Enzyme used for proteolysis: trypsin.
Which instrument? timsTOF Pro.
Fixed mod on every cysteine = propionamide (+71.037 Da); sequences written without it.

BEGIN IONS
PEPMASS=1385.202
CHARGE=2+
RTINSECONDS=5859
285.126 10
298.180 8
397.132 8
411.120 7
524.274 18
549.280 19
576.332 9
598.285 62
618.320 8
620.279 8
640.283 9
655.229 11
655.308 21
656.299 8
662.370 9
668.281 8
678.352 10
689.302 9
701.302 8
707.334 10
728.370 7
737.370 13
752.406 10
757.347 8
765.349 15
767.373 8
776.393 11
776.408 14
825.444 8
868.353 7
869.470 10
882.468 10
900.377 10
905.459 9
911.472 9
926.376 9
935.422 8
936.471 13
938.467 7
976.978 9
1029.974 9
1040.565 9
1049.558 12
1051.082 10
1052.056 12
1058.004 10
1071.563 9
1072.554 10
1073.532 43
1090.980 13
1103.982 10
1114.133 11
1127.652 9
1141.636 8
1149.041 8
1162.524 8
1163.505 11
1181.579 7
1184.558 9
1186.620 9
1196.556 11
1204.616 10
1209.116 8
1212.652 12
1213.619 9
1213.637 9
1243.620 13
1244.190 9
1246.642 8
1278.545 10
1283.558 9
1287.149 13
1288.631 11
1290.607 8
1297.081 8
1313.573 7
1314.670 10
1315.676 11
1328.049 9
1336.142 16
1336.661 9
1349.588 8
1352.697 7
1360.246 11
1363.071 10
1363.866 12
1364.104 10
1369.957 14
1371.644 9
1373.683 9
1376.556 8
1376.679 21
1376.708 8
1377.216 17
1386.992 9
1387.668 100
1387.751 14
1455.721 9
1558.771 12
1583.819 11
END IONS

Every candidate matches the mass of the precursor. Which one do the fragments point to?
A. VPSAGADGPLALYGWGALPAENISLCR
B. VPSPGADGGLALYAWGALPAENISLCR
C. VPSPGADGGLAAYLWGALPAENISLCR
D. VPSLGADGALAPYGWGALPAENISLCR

A: VPSAGADGPLALYGWGALPAENISLCR. Matching b and y ions: 14 for A, 10 for B, 10 for C and 11 for D.

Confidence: very high, 99%
Annotated peaks:
- 549.280: y4
- 662.370: y5
- 776.408: y6
- 905.459: y7
- 1073.532: y9
- 1186.620: y10
- 1314.670: y12
- 1243.620: y24^2
- 1287.149: y25^2
- 598.285: b7
- 655.308: b8
- 936.471: b11
- 1049.558: b12
- 1455.721: b15
- 1376.679: precursor-17^2
- 1315.676: y12 M+1